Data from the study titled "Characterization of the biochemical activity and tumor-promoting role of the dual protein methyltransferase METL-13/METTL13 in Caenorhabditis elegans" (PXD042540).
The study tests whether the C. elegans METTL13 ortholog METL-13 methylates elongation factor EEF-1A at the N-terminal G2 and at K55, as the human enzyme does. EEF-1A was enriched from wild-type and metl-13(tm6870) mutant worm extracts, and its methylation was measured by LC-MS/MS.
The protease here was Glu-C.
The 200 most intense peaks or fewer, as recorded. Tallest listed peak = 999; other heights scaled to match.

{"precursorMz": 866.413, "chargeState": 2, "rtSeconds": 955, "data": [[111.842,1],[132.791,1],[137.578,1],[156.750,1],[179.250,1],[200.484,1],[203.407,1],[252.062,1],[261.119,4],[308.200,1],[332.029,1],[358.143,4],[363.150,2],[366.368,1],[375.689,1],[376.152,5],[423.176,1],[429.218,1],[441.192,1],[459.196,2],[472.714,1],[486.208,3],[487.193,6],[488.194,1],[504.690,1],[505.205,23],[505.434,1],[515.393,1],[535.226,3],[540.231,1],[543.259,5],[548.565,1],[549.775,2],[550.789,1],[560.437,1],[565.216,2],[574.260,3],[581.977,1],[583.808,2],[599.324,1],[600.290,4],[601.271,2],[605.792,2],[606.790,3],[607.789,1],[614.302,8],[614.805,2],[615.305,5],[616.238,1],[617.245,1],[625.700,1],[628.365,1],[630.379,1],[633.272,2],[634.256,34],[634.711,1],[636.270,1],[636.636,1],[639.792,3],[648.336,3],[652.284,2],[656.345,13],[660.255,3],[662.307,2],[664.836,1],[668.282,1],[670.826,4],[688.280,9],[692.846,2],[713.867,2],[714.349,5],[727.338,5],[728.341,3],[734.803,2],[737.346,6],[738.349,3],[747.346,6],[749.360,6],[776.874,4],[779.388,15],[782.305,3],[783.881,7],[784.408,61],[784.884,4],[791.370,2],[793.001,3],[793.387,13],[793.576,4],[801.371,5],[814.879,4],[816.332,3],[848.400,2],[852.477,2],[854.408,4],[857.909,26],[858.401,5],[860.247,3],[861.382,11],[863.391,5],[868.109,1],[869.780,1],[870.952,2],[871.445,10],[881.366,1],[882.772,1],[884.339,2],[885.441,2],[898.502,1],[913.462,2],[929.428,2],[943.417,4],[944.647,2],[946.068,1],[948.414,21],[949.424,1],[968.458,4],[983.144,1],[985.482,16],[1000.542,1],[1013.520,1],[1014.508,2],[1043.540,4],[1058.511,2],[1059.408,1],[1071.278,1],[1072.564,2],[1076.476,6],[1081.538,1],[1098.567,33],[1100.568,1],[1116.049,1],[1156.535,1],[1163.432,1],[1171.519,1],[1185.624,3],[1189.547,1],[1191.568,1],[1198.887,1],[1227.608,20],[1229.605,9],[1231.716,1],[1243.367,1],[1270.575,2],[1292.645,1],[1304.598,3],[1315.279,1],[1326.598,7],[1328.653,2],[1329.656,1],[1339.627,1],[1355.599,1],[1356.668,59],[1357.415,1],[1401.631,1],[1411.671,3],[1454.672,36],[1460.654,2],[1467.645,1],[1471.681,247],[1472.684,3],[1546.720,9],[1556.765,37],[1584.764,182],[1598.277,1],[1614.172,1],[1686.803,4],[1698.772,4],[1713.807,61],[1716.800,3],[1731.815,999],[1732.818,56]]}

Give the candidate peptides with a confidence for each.
1. NASRNLQSNLEEDLE (99%)

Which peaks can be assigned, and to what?
429.22 = b4, 543.26 = b5, 605.79 = b11-NH3^2+, 614.30 = b11^2+, 614.81 = b11^2+ 13C, 616.24 = y5-H2O, 617.25 = y5-H2O 13C, 634.26 = y5, 656.35 = b6, 727.34 = b13-H2O^2+, 747.35 = y6, 783.88 = b14-H2O^2+, 784.41 = b7, 854.41 = b8-NH3, 857.91 = prec-NH3^2+, 861.38 = y7, 871.45 = b8, 948.41 = y8, 949.42 = y8 13C, 968.46 = b9-NH3, 985.48 = b9, 1076.48 = y9, 1081.54 = b10-NH3, 1098.57 = b10, 1189.55 = y10, 1227.61 = b11, 1328.65 = a12, 1329.66 = a12 13C, 1339.63 = b12-NH3, 1356.67 = b12, 1471.68 = b13, 1472.68 = b13 13C, 1546.72 = y13, 1556.77 = a14, 1584.76 = b14, 1731.82 = prec, 1732.82 = prec 13C

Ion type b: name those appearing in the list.
b4, b5, b6, b7, b8, b9, b10, b11, b12, b13 and b14.

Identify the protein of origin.
Origin recognition complex subunit 2 (orc-2, Q21037), residues 40 to 54.